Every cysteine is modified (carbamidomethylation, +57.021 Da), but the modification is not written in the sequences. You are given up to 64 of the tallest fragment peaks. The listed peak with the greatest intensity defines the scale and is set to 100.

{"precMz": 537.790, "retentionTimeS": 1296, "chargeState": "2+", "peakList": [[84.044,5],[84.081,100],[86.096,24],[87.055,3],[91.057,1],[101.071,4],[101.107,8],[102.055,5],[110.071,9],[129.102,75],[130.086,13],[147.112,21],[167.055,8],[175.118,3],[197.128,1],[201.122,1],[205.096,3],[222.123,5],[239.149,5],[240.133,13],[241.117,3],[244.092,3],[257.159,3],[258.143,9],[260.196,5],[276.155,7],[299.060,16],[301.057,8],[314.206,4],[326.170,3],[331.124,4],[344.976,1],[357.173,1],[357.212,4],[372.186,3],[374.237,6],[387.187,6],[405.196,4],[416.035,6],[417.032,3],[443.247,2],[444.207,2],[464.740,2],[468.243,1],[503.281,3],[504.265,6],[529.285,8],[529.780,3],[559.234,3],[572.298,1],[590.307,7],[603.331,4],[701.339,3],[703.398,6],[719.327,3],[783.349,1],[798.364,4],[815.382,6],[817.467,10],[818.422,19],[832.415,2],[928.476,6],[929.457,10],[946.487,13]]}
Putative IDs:
- KQDLSENIK 90%
Modifications: none
Formula: C45H79N13O17
Bond coverage: 8 of 8
Organism: Mytilus edulis
Observed mass: 1073.565 Da
Interpreted peaks: 147.112 -> y1 +K; 260.196 -> y2 +I; 374.237 -> y3 +N; 503.281 -> y4 +E; 590.307 -> y5 +S; 703.398 -> y6 +L; 818.422 -> y7 +D; 946.487 -> y8 +Q; 257.159 -> b2 +KQ; 372.186 -> b3 +D; 572.298 -> b5 +LS; 701.339 -> b6 +E; 815.382 -> b7 +N; 928.476 -> b8 +I; 464.740 -> b8++; 129.102 -> y1-H2O; 130.086 -> y1-NH3; 357.212 -> y3-NH3; 929.457 -> y8-NH3; 239.149 -> b2-H2O; 240.133 -> b2-NH3; 468.243 -> b4-NH3; 798.364 -> b7-NH3; 101.107 -> a1; 529.285 -> p-NH3++; 331.124 -> int. SEN; 357.173 -> int. QDL; 444.207 -> int. QDLS; 84.044 -> imm E-H2O; 84.081 -> imm K-NH3; 86.096 -> imm L/I; 87.055 -> imm N; 101.071 -> imm Q; 102.055 -> imm E
Probable second peptide in the scan: KETIVVEEK (2+, m/z 537.81): 258.143 -> b2; 276.155 -> y2; 405.196 -> y3; 504.265 -> y4; 603.331 -> y5; 817.467 -> y7

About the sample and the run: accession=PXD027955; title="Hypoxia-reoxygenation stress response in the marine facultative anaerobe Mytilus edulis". Sampled organism(s): Mytilus edulis. Sample conditions: material: digestive gland mitochondria; extract: phosphoprotein enrichment; treatment: hypoxia-reoxygenation (10 min anoxia, 15 min reoxygenation). Enzyme: trypsin. MS used: Q Exactive.